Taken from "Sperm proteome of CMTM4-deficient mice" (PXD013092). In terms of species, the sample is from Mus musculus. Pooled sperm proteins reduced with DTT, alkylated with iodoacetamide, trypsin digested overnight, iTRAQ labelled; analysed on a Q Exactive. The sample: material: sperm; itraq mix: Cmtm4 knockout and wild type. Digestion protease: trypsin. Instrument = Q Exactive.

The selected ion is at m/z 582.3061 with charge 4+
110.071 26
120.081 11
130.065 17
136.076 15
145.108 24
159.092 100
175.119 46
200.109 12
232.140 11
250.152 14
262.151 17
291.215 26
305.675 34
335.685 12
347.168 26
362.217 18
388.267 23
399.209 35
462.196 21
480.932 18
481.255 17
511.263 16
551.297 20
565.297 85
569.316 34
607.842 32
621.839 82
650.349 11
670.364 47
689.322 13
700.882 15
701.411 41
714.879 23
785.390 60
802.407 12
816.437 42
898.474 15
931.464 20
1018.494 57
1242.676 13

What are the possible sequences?
(itraq4)-FSTGGPNRPAIWIDTGIHSR
ID confidence: near certain

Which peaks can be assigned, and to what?
159.092 -> Imm-W; 565.297 -> b10++; 621.839 -> b11++; 785.390 -> y7; 670.364 -> y6; 175.119 -> y1; 399.209 -> y3; 569.316 -> y5; 110.071 -> Imm-H; 145.108 -> whole tag; 714.879 -> b12++; 262.151 -> y2; 481.255 -> b8++; 898.474 -> y8; 1242.676 -> b11; 335.685 -> y6++; 200.109 -> y3++; 120.081 -> Imm-F

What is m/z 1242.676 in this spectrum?
m/z 1242.676 is assigned as b11, that is, the first 11 residues (FSTGGPNRPAI), charge 1+.

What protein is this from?
Carboxypeptidase A5 (Cpa5, Q8R4H4), residues 179 to 198.

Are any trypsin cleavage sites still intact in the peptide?
No.